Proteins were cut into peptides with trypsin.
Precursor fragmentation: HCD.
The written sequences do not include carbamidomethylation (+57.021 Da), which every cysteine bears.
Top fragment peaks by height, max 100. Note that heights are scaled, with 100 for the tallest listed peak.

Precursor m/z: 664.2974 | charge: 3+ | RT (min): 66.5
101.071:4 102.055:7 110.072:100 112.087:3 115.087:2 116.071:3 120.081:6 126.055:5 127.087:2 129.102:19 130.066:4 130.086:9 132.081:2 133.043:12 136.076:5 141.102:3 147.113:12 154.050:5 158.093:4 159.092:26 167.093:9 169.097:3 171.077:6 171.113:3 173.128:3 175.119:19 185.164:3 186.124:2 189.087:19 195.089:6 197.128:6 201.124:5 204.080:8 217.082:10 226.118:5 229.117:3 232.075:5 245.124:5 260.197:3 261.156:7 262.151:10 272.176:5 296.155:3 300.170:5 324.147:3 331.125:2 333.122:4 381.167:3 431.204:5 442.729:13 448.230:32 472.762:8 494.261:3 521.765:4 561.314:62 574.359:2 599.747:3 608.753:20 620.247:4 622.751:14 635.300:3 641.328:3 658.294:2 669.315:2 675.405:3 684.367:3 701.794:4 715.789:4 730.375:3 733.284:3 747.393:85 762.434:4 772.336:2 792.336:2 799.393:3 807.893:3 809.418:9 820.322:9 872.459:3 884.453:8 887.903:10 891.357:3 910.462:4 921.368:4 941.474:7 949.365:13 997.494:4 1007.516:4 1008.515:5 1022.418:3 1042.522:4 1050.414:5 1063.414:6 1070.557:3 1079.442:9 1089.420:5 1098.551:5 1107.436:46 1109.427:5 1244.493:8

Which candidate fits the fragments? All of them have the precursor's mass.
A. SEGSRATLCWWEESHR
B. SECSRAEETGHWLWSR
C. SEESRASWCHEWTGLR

Option B.

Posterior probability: 99%
Labelled peaks: 102.06: imm(E); 110.07: imm(H); 112.09: imm(R-NH3); 133.04: imm(C(cam)); 158.09: y1-NH3; 159.09: imm(W); 167.09: internal GH-CO; 175.12: y1; 189.09: a2; 195.09: internal GH; 217.08: b2; 245.12: y2-NH3; 262.15: y2; 272.18: internal WL-CO; 300.17: internal WL; 324.15: internal HW; 381.17: internal GHW; 431.20: y3-NH3; 442.73: y6(2+); 448.23: y3; 521.77: y8(2+); 561.31: y4; 620.25: b5; 622.75: b11(2+); 658.29: precursor-H2O(3+); 715.79: b12(2+); 747.39: y5; 772.34: b13(2+); 807.89: y13(2+); 820.32: b7; 884.45: y6; 887.90: y14(2+); 921.37: a8; 941.47: y7; 949.37: b8; 1022.42: a9; 1042.52: y8; 1050.41: b9; 1079.44: a10; 1089.42: b10-H2O; 1107.44: b10; 1244.49: b11